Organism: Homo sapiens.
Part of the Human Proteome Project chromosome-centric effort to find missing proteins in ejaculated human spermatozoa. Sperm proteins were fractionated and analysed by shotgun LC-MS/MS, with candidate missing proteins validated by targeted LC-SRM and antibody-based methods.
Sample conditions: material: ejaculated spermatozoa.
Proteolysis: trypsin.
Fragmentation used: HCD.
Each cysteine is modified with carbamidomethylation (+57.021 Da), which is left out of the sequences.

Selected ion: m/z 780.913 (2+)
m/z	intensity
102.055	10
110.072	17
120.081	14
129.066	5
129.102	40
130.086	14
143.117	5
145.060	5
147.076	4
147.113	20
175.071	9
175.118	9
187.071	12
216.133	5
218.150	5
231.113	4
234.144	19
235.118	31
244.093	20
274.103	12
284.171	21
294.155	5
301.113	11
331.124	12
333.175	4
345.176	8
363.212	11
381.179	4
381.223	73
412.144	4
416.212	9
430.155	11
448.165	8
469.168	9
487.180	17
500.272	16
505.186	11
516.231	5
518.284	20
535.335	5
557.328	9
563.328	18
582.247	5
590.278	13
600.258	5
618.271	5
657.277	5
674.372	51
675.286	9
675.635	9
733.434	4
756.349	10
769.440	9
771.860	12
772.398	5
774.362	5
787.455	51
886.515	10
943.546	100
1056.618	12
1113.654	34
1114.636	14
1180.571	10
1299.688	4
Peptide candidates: {"SSSGEGIGVIGVHPHK": "confident, 99%"}
Modifications: none; Elemental formula: C67H109N21O22; Calculated mass: 1559.8056 Da; Intensity explained: 78%; Cleavages seen: 11 of 15; From protein: Cilia- and flagella-associated protein 44 (CFAP44, Q96MT7); Neutral mass: 1559.811 Da
Matched peaks: 147.11: y1 +K | 284.17: y2 +H | 381.22: y3 +P | 518.28: y4 +H | 674.37: y6 +GV | 787.46: y7 +I | 886.52: y8 +V | 943.55: y9 +G | 1056.62: y10 +I | 1113.65: y11 +G | 557.33: y11 2+ | 175.07: b2 +SS | 448.17: b5 +SGE | 505.19: b6 +G | 618.27: b7 +I | 675.29: b8 +G | 774.36: b9 +V | 129.10: y1-H2O | 130.09: y1-NH3 | 363.21: y3-H2O | 500.27: y4-H2O | 244.09: b3-H2O | 301.11: b4-H2O | 430.16: b5-H2O | 487.18: b6-H2O | 600.26: b7-H2O | 657.28: b8-H2O | 756.35: b9-H2O | 147.08: a2 | 590.28: a7 | 772.40: precursor-NH3 2+ | 145.06: internal-SG | 187.07: internal-GE | 235.12: internal-HP | 274.10: internal-SGE | 294.16: internal-GVH | 331.12: internal-SGEG | 102.06: imm. E | 110.07: imm. H